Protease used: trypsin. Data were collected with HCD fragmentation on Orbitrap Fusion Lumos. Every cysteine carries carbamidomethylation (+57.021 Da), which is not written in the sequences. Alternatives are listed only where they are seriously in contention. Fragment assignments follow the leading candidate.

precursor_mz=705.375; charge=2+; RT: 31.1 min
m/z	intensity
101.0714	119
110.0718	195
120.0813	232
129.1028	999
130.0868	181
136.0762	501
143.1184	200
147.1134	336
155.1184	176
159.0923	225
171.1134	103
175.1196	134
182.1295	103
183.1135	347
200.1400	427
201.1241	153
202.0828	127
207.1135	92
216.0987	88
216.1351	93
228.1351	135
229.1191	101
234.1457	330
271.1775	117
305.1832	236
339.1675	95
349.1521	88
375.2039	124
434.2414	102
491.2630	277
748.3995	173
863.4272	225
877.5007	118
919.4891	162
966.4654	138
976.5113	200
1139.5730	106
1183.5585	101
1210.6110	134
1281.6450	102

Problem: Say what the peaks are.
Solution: 147.1134 is y1+ +K, 234.1457 is y2+ +S, 305.1832 is y3+ +A, 491.2630 is y4+ +W, 748.3995 is y7+ +TGV, 863.4272 is y8+ +D, 976.5113 is y9+ +L, 1139.5730 is y10+ +Y, 1210.6110 is y11+ +A, 1281.6450 is y12+ +A, 200.1400 is b2+ +KA, 271.1775 is b3+ +A, 434.2414 is b4+ +Y, 919.4891 is b9+, 129.1028 is y1-H2O+, 130.0868 is y1-NH3+, 216.1351 is y2-H2O+, 182.1295 is b2-H2O+, 183.1135 is b2-NH3+, 201.1241 is int LD-CO, 229.1191 is int LD, 136.0762 is imm. Y, 159.0923 is imm. W

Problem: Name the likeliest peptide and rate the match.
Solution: KAAYLDTGVWASK (confident, 99%)

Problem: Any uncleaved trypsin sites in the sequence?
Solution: 1, on the C-terminal side of K1.

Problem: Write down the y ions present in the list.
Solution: y1, y2, y3, y4, y7, y8, y9, y10, y11 and y12.

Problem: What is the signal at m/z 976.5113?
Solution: m/z 976.5113, ion y9+, the last 9 residues (LDTGVWASK), charge 1+.